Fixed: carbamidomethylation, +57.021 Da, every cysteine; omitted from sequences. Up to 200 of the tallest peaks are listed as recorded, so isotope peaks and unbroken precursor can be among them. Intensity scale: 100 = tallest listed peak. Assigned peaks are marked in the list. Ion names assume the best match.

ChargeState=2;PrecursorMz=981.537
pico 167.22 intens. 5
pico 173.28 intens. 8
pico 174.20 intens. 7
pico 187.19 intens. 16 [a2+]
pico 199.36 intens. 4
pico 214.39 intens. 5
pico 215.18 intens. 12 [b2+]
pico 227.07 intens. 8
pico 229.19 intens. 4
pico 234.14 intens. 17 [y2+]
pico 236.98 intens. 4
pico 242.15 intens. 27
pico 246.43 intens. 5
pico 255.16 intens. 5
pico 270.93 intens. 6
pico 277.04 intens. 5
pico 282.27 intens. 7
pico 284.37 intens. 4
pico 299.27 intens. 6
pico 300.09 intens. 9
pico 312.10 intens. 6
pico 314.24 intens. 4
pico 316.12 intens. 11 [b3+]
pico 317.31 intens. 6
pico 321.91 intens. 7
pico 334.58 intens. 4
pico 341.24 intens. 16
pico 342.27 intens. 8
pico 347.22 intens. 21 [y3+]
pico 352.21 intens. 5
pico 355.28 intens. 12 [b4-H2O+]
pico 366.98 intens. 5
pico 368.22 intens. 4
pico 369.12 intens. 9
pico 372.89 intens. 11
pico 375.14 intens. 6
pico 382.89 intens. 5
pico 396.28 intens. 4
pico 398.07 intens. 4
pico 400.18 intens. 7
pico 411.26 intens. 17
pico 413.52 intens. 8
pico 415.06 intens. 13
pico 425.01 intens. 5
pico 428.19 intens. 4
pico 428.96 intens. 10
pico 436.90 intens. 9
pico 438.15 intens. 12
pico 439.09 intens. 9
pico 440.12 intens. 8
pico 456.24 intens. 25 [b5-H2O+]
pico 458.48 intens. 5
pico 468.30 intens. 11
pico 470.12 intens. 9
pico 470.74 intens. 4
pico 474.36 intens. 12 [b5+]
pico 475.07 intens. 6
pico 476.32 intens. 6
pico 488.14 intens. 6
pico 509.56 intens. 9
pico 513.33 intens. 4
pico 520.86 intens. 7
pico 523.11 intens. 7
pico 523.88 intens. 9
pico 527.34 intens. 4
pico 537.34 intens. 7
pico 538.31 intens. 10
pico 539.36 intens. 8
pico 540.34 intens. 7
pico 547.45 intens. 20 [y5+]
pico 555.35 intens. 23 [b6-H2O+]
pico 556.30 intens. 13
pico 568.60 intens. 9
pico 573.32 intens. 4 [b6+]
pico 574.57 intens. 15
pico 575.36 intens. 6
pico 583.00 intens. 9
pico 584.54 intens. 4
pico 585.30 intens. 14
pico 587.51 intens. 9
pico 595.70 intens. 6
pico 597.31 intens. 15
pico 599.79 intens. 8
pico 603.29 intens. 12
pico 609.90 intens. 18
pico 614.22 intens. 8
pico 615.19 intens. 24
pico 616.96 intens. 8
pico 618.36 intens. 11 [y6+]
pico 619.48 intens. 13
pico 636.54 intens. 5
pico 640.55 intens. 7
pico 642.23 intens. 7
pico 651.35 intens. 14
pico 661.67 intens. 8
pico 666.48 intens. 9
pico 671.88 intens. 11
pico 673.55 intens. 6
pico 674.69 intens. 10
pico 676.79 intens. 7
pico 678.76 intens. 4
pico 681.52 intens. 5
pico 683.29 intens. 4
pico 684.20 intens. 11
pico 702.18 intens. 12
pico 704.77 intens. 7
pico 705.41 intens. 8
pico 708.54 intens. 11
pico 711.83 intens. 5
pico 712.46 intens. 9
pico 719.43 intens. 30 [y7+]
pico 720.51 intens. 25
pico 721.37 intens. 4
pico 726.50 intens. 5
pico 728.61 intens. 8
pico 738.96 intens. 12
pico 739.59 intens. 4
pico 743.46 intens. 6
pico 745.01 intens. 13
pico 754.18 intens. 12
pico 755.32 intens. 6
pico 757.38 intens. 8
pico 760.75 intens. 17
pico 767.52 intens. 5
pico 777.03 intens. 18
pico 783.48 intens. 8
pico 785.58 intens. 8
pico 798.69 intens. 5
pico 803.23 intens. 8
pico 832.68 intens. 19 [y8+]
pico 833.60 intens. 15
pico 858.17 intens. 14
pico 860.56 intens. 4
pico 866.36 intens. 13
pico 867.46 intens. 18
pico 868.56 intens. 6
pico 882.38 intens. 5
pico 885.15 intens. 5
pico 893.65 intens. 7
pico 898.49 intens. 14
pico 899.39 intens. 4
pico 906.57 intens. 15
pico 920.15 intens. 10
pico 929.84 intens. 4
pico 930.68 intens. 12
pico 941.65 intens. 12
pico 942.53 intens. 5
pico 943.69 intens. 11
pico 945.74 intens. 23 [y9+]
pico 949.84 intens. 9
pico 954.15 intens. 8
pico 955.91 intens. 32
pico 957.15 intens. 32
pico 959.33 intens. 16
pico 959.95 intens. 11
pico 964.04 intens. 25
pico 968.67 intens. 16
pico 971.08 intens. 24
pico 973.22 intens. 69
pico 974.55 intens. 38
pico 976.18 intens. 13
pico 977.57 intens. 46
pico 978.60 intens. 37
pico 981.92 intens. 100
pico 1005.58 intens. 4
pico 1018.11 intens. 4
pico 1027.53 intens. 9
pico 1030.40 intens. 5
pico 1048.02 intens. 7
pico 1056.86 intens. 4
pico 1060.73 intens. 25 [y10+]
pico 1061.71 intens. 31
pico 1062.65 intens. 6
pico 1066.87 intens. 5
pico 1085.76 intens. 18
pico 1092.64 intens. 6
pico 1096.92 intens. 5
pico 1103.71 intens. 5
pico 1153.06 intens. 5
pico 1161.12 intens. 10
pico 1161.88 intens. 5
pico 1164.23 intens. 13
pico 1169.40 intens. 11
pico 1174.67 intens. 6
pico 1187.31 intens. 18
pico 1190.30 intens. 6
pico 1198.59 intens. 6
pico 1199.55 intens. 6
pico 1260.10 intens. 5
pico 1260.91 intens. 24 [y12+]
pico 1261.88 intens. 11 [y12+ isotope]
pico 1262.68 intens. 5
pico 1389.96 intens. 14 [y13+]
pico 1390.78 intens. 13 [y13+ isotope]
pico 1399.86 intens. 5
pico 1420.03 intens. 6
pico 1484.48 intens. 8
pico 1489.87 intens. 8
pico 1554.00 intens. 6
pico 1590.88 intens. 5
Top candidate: DVTGTVESLDLITASILSK (99%)
Mods: none | Chemical formula: C85H148N20O32 | Monoisotopic mass: 1961.0569 Da | Explained intensity: 16% | Bonds covered: 13 of 18 | Source protein: Thymidine phosphorylase (deoA, A0AAX3W9F8) | Position in protein: 169-187 | Measured neutral mass: 1961.059 Da | Order not shown by the fragments: D1-V2, G4-T5, S8-L9, S15-I16, S18-K19

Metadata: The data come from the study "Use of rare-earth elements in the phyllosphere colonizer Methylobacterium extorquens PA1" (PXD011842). The sample was taken from Methylorubrum extorquens PA1. Sample conditions: strain: PA1; material: bacterial cells. The proteins had been digested by trypsin. The instrument was Orbitrap Fusion, and the fragmentation method was HCD. MS2 resolution: low (0.5 m/z tolerance).